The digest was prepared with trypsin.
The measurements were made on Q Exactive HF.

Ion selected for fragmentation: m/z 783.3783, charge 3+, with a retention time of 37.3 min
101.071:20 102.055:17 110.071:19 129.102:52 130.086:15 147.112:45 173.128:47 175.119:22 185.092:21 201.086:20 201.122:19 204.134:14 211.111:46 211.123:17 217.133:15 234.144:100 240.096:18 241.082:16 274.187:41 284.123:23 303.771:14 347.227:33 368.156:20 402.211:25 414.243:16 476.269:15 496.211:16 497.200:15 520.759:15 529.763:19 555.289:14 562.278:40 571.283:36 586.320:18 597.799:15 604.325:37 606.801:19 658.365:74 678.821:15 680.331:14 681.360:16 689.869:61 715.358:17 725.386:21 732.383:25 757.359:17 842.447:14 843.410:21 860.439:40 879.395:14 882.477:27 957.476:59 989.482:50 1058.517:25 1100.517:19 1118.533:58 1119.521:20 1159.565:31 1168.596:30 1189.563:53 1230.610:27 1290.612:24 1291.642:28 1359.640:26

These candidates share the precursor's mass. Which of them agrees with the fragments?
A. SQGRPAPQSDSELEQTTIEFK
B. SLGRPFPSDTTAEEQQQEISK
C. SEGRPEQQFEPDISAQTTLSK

SLGRPFPSDTTAEEQQQEISK, option B. Matching b and y ions: 1 for A, 22 for B and 4 for C.

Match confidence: 0.90
Annotation:
| m/z | ion |
|---|---|
| 101.071 | Imm-Q |
| 102.055 | Imm-E |
| 129.102 | y1-H2O |
| 130.086 | y1-NH3 |
| 147.112 | y1 |
| 173.128 | a2 |
| 185.092 | int(PS) |
| 201.086 | int(AE) |
| 201.122 | b2 |
| 234.144 | y2 |
| 347.227 | y3 |
| 414.243 | b4 |
| 476.269 | y4 |
| 520.759 | b10-H2O++ |
| 529.763 | b10++ |
| 571.283 | b11-H2O++ |
| 586.320 | y5-H2O |
| 604.325 | y5 |
| 606.801 | b12-H2O++ |
| 658.365 | b6 |
| 680.331 | b13++ |
| 715.358 | y6-NH3 |
| 732.383 | y6 |
| 842.447 | b8 |
| 843.410 | y7-NH3 |
| 860.439 | y7 |
| 957.476 | b9 |
| 989.482 | y8 |
| 1058.517 | b10 |
| 1100.517 | y9-H2O |
| 1118.533 | y9 |
| 1159.565 | b11 |
| 1189.563 | y10 |
| 1230.610 | b12 |
| 1290.612 | y11 |
| 1359.640 | b13 |